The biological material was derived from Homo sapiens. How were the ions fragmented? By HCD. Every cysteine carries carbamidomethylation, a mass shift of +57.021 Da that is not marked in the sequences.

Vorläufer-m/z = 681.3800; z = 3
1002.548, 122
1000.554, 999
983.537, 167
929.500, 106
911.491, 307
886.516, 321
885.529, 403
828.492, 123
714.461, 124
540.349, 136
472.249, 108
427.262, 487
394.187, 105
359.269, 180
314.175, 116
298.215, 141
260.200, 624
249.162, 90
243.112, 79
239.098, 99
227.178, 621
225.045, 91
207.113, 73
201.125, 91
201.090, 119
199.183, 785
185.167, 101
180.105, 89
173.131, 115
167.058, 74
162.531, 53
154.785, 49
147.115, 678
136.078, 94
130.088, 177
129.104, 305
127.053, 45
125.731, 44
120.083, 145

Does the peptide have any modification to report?
No modification to report.

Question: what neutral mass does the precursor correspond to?
Subtract 1.00728 from the m/z and multiply the result by 3: 2041.118 Da.

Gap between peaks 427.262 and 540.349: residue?
Observed difference: 113.087. Matching residue: leucine or isoleucine (L/I). Residue mass: 113.084.

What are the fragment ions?
y1 147.115, y2 260.200, y3 359.269, y6 714.461, y7 828.492, y8 885.529, y9 1000.554, b2 227.178, b3 298.215, b4 427.262, b5 540.349, b10 929.500, y1-18 129.104, y1-17 130.088, y9-17 983.537, b10-18 911.491, a2 199.183, internal SI-28 173.131, internal AE 201.090, internal SI 201.125, internal NQ 243.112, internal LAE 314.175

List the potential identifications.
LLAELGTSGSIDGNNQLVIK - 99%

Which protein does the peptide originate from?
Eukaryotic translation initiation factor 2 subunit 2 (EIF2S2, P20042), residues 240 to 259.

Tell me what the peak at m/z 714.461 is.
m/z 714.461, ion y6, the last 6 residues (NQLVIK), charge 1+.

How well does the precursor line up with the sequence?
Against the calculated m/z of 681.3758, the error is +6.2 ppm.

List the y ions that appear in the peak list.
y1, y2, y3, y6, y7, y8 and y9.